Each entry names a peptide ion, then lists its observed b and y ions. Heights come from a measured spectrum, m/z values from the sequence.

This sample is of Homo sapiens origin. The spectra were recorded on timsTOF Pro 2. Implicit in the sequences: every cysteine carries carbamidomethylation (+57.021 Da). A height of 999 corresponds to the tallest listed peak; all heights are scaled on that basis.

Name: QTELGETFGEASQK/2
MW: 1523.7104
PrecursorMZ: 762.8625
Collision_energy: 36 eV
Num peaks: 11
230.114 411 b2
359.156 196 b3
433.241 274 y4
472.240 999 b4
562.283 196 y5
619.305 901 y6
658.304 235 b6
766.373 196 y7
867.421 725 y8
1053.485 196 y10
1166.569 196 y11

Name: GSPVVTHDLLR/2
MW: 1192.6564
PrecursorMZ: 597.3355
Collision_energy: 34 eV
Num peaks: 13
242.114 797 b3
288.203 638 y2
341.182 478 b4
401.287 478 y3
440.250 330 b5
516.314 574 y4
541.298 244 b6
653.373 733 y5
678.357 223 b7
754.421 999 y6
853.489 914 y7
952.557 584 y8
1049.610 106 y9

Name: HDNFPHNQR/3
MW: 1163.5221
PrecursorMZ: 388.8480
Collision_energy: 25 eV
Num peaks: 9
277.643 999 y4++
303.178 400 y2
326.170 257 y5++
367.136 542 b3
417.220 447 y3
514.204 200 b4
554.279 95 y4
611.257 361 b5
651.332 400 y5

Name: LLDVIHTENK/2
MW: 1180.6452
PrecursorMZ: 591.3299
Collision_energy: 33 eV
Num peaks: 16
227.175 179 b2
261.156 284 y2
342.202 999 b3
390.198 291 y3
441.271 311 b4
491.246 437 y4
554.355 245 b5
628.305 854 y5
691.414 443 b6
741.389 397 y6
792.461 139 b7
840.457 536 y7
921.504 73 b8
955.484 946 y8
1035.547 245 b9
1068.568 79 y9